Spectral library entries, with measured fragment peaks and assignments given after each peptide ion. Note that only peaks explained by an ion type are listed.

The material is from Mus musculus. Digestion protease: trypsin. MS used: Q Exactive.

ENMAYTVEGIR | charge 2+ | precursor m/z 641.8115
(102.0554, 30) "a1"
(104.0536, 57) "imm M"
(136.0760, 60) "imm Y"
(175.1196, 59) "y1"
(226.0826, 61) "b2-H2O"
(244.0934, 100) "b2"
(300.1562, 21) "int(EGI)"
(345.2249, 51) "y3"
(357.1225, 65) "b3-H2O"
(375.1335, 20) "b3"
(428.1595, 17) "b4-H2O"
(474.2679, 30) "y4"
(573.3372, 33) "y5"
(674.3843, 92) "y6"
(837.4460, 99) "y7"
(908.4858, 61) "y8"
(1039.5245, 21) "y9"
ID confidence: almost certain, 99%

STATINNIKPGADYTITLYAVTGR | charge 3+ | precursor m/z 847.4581
(175.1195, 7) "y1"
(187.1443, 17) "int(TI-CO)"
(189.0874, 20) "b2"
(197.1295, 3) "int(TI-H2O)"
(201.1236, 24) "int(VT)"
(215.1396, 8) "int(TI)"
(226.1195, 4) "int(PGA)"
(229.0937, 21) "int(NN)"
(235.1084, 5) "int(YA)"
(242.1141, 33) "b3-H2O"
(333.1869, 15) "y3"
(341.1466, 18) "int(PGAD)"
(342.1781, 15) "int(INN)"
(343.1613, 49) "b4-H2O"
(361.1720, 19) "b4"
(415.2287, 4) "y4-NH3"
(432.2571, 19) "y4"
(456.2469, 19) "b5-H2O"
(503.2913, 36) "y5"
(666.3576, 100) "y6"
(779.4439, 26) "y7"
(799.4211, 6) "y15 2+"
(880.4891, 80) "y8"
(993.5695, 25) "y9"
(1094.6305, 20) "y10"
(1257.6768, 8) "y11"
(1597.8253, 54) "y15"
(1598.8323, 66) "y15 M+1"
ID confidence: almost certain, 99%